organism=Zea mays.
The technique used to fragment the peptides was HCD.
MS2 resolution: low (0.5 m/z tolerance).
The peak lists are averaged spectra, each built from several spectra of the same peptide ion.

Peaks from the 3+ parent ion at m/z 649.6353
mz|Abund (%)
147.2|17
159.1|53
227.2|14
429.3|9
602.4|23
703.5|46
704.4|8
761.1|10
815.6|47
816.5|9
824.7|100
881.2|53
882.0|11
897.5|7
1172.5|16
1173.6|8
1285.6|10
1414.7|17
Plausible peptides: {"WLEIC[Carbamidomethyl]DENREPVGDSK": 0.90}
Explained intensity: 80% | Residues whose order the peaks leave open: C5-E10, P11-S15
Fragment assignments: y1 at 147.2, immonium W at 159.1, b3 at 429.3, y6 at 602.4, y12(2+) at 703.5, y14-H2O(2+) at 815.6, y14(2+) at 824.7, y15(2+) at 881.2, a11 at 1414.7